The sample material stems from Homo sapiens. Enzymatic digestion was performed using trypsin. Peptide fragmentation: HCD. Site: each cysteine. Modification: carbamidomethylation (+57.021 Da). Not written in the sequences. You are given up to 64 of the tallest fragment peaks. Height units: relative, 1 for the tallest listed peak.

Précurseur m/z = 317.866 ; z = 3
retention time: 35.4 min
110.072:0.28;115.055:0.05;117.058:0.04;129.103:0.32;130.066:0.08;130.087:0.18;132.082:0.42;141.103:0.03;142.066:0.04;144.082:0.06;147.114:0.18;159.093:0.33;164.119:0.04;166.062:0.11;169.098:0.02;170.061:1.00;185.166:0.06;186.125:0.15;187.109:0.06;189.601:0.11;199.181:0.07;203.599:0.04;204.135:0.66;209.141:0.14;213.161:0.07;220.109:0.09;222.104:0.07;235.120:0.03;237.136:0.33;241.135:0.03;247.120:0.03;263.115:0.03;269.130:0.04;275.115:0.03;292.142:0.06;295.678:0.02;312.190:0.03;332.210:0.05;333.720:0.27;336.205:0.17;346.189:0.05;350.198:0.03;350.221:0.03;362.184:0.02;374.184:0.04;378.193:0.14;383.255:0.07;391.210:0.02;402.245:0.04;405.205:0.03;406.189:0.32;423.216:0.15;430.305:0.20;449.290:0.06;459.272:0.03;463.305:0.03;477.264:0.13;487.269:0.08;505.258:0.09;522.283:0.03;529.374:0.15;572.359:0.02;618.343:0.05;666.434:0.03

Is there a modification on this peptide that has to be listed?
No modification to report.

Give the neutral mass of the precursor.
950.576 Da, where the mass equals 3 times (m/z − 1.00728).

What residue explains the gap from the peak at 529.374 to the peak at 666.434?
Subtraction gives 137.060, which matches the residue mass of histidine (H) (137.059).

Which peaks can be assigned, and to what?
147.114,y1 +K
204.135,y2 +G
430.305,y4 +LI
529.374,y5 +V
666.434,y6 +H
333.720,y6++
383.255,y7++ +V
423.216,b3 +WVH
522.283,b4 +V
129.103,y1-H2O
130.087,y1-NH3
186.125,y2-H2O
187.109,y2-NH3
405.205,b3-H2O
312.190,prec-NH3+++
336.205,int. VHV
350.221,int. HVL
449.290,int. VHVL
463.305,int. HVLI
110.072,imm(H)
159.093,imm(W)

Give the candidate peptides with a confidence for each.
WVHVLIGK [99%]

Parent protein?
N-acylethanolamine-hydrolyzing acid amidase (NAAA, Q02083), residues 75 to 82.

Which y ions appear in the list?
y1, y2, y4, y5, y6 and y7.

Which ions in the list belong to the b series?
b3 and b4.